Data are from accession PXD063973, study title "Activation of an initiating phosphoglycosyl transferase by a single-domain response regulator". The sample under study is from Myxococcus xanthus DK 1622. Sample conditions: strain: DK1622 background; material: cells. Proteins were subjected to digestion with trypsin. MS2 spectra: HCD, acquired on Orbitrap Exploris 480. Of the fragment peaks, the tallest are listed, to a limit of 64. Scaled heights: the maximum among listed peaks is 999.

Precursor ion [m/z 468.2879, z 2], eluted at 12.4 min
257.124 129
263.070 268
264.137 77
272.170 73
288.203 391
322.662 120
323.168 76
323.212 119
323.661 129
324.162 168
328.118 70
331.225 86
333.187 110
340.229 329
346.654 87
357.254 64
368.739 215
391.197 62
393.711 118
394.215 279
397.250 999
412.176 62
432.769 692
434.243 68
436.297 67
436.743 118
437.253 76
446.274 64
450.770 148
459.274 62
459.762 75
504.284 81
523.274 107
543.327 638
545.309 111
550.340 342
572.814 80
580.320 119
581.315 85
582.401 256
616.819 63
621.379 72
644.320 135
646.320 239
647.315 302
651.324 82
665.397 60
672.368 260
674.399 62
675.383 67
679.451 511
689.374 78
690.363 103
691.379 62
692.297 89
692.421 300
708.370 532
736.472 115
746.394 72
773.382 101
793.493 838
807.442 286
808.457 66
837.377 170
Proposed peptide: AAGGPPKLPK, probability 0.99
PTMs: none
Calculated mass: 934.5600 Da
Share of listed intensity explained: 36%
Bonds covered: 6 of 9
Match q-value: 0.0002
Protein: Adventurous-gliding motility protein Z (aglZ, Q1D823)
Position in protein: 154-163
Precursor neutral mass: 934.561 Da
Order not shown by the fragments: P6-K7, L8-K10
Peak assignments:
397.25,y8 2+
793.49,y8
432.77,y9 2+
679.45,y6
340.23,y6 2+
582.40,y5
368.74,y7 2+
257.12,b4
736.47,y7
675.38,b8-NH3
357.25,y3
674.40,b8-H2O